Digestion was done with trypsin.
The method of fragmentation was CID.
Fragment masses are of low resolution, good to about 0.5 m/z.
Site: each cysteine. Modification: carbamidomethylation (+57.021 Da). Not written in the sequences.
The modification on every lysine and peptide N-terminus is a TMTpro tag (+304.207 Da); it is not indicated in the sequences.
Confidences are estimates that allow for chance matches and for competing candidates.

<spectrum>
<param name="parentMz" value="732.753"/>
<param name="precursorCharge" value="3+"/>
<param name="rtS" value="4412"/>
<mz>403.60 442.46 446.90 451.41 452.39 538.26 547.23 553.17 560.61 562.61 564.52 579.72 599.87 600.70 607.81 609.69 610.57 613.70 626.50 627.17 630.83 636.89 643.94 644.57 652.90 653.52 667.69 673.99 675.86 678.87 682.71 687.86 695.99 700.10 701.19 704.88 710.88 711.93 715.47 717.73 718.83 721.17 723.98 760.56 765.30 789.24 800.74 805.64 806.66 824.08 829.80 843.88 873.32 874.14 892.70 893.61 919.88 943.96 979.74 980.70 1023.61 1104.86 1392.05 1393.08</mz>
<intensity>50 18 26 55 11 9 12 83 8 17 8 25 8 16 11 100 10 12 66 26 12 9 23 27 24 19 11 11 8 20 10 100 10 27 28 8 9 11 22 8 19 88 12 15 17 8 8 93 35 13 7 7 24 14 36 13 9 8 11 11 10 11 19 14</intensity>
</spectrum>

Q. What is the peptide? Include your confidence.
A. GVVSLSQELSSPEQK
How sure: confident, 99%
Competing matches: n/a

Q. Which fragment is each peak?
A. 403.60 (y4^2), 446.90 (y5^2), 451.41 (y1), 452.39 (y1 13C), 547.23 (y7^2), 553.17 (b8^2), 560.61 (b3), 562.61 (y2-17), 579.72 (y2), 600.70 (b9-18^2), 609.69 (b9^2), 652.90 (b10^2), 675.86 (y9^2), 687.86 (b11-18^2), 760.56 (b5), 800.74 (b13-18^2), 805.64 (y4), 806.66 (y4 13C), 829.80 (b6-18), 892.70 (y5), 893.61 (y5 13C), 979.74 (y6), 1104.86 (b8), 1392.05 (b11), 1393.08 (b11 13C)

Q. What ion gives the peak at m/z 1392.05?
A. At m/z 1392.05 the ion is b11, which denotes the first 11 residues (GVVSLSQELSS), charge 1+.

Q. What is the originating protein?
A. AP-4 complex subunit mu-1 (AP4M1, O00189), residues 339 to 353.

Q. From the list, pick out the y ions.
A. y1, y2, y4, y5, y6, y7 and y9.

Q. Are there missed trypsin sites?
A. It has none.